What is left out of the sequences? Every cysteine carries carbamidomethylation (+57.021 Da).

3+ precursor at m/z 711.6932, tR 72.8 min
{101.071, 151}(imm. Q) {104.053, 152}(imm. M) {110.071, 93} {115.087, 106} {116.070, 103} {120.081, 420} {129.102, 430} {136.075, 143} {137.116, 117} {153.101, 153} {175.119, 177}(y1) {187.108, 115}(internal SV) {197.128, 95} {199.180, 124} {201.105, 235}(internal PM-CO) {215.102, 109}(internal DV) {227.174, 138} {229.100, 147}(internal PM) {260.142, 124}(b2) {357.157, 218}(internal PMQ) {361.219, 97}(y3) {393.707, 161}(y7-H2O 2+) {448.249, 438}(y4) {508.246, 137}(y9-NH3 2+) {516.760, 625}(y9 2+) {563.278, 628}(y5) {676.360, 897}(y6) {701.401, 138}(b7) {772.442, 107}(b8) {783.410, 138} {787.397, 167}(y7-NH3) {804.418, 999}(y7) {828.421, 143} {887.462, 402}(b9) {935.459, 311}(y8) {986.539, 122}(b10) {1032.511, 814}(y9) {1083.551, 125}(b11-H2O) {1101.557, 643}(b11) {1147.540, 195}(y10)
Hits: {"MKIGASLADVDPMQLDSSVR": "98%"}
Elemental formula: C89H153N25O31S2 | Error: -1.3 ppm | Share of listed intensity explained: 79% | Backbone bonds with an ion: 13 of 19 | From protein: ATPase family AAA domain-containing protein 2 (ATAD2, Q6PL18) | Organism: Homo sapiens | Measured neutral mass: 2132.058 Da | Residues whose order the peaks leave open: M1-K2, I3-L7, S18-V19

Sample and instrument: The sample was sourced from Homo sapiens. The sample: extract: whole proteome; method: triplex SILAC (light/medium/heavy), basic reversed-phase fractionation, Q Exactive; silac mix: light lenalidomide 1 uM, medium lenalidomide 10 uM, heavy DMSO; fraction: 10. Peptides were produced with trypsin as the protease. The technique used to fragment the peptides was HCD.